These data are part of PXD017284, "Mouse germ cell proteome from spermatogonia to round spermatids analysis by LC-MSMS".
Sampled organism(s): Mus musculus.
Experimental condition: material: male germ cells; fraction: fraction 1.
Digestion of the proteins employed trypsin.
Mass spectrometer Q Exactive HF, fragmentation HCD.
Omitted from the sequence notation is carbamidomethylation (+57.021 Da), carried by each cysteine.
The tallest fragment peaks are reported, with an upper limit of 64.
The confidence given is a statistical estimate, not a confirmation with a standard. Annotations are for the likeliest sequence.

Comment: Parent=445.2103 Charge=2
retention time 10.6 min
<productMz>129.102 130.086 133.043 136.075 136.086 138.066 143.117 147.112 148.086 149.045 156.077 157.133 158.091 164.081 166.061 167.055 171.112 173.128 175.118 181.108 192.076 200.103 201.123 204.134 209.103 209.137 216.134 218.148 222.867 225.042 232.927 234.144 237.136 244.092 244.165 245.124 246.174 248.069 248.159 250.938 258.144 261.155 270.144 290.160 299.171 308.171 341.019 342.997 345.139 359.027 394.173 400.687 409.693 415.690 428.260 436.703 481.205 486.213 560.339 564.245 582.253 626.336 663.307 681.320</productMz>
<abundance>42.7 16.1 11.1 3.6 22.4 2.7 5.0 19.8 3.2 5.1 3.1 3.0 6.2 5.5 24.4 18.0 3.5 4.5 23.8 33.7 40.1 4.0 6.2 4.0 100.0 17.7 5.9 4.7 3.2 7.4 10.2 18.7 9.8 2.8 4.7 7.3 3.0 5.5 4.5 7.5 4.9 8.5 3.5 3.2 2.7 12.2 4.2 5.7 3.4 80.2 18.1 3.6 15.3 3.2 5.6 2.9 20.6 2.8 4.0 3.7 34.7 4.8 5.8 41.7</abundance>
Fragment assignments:
147.11 y1 +K
234.14 y2 +S
394.17 y3 +C
481.21 y4 +S
582.25 y5 +T
681.32 y6 +V
409.69 y7^2+ +H
209.10 b2 +AH
308.17 b3 +V
129.10 y1-18
130.09 y1-17
216.13 y2-18
564.25 y5-18
663.31 y6-18
400.69 y7-18^2+
290.16 b3-18
181.11 a2
173.13 internal VT-28
201.12 internal VT
209.14 internal HV-28
237.14 internal HV
248.07 internal SC
133.04 imm C(cam)
Candidate sequences:
- AHVTSCSK	99%
Chemical formula: C35H60N12O13S; Calculated mass: 888.4124 Da; Explained intensity: 55%; Bonds covered: 7 of 7; Protein: E3 ubiquitin-protein ligase RNF114 (Rnf114, Q9ET26); Location: 106-113; Organism: Mus musculus; Order not shown by the fragments: none